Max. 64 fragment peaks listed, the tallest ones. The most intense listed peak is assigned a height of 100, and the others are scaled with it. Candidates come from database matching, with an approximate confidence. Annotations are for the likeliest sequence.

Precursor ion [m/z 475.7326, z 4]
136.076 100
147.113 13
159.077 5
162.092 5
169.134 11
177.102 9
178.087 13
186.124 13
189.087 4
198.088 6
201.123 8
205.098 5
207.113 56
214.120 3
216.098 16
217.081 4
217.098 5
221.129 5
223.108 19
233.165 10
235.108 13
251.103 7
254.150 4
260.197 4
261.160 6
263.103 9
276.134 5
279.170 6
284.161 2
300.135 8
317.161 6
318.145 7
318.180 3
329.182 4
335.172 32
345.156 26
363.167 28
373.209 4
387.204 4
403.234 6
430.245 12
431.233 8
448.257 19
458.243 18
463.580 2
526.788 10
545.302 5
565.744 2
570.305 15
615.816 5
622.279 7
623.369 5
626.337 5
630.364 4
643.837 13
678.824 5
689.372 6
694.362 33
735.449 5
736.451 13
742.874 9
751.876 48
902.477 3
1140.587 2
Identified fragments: 147.113 is y1 +K, 260.197 is y2 +L, 630.364 is y5 +PC(+57.02)L, 526.788 is y8 2+ +HQ(+0.98)R, 570.305 is y9 2+ +S, 643.837 is y10 2+ +F, 694.362 is y11 2+ +T, 751.876 is y12 2+ +D, 251.103 is b2 +YS, 742.874 is y12-H2O 2+, 223.108 is a2, 387.204 is C(+57.02)LL internal, 136.076 is immonium Y
Sequence: YSFDTFSHQ(+0.98)RPC(+57.02)LLK, fairly confident, 95%
Modified residues: deamidation on Q9 and carbamidomethylation on C12; Mass error: +1.5 ppm; Bond coverage: 9 of 14; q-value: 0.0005; Measured neutral mass: 1898.901 Da

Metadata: This sample is of Mus musculus origin. Sample conditions: material: primary hepatocytes; genotype: liver-specific Cluh knockout. Proteins were proteolysed with trypsin. The measurements used Q Exactive as the mass spectrometer and HCD for fragmentation.